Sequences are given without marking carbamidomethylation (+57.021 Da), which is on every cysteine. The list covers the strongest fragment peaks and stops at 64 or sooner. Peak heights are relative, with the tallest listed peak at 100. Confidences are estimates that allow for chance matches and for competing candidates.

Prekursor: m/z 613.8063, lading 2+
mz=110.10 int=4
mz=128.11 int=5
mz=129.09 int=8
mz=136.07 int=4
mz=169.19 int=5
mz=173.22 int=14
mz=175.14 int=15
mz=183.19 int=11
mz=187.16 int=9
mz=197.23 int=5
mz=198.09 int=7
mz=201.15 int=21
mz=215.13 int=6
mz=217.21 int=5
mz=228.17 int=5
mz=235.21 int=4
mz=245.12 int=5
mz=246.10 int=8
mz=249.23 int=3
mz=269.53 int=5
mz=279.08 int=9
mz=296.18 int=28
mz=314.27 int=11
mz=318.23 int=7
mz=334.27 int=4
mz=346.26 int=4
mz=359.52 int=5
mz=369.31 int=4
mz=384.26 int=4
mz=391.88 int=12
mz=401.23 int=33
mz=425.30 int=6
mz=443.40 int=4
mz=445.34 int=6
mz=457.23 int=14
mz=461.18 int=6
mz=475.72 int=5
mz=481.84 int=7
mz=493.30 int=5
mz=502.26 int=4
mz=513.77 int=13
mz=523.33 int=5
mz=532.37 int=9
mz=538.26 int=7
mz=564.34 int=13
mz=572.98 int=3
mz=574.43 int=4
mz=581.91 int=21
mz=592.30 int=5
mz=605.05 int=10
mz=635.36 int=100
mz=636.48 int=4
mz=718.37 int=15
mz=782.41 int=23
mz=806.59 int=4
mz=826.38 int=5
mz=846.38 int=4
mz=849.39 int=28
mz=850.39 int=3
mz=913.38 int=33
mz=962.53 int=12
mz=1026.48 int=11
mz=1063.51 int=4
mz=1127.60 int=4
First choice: VTIMM(ox)PHPER [98%]
Modifications: oxidation on M5
Precursor error: +2.7 ppm
Share of listed intensity explained: 62%
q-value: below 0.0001
Neutral mass: 1225.598 Da
Fragment ions: y5 = 635.36, y3 = 401.23, y7 = 913.38, b3-H2O = 296.18, y6 = 782.41, b2 = 201.15, y1 = 175.14, a2 = 173.22, y7++ = 457.23, y8++ = 513.77, y9++ or a5 = 564.34, y6++ = 391.88, y8 = 1026.48, b2-H2O = 183.19, b3 = 314.27, parent-H2O++ = 605.05, y5++ = 318.23, y4 = 538.26, b4 = 445.34, b5 = 592.30, b7 = 826.38, y3-NH3 = 384.26, imm(H) = 110.10, b5-H2O = 574.43, y9 = 1127.60, y5 isotope = 636.48

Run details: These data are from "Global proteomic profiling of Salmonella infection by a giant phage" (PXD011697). Sample organism: Salmonella phage SPN3US. Sample conditions: material: cells; medium: M9CA medium with glucose. Proteins were cut into peptides with trypsin. The instrument used was Orbitrap Fusion Lumos. MS2 resolution: low (0.5 m/z tolerance).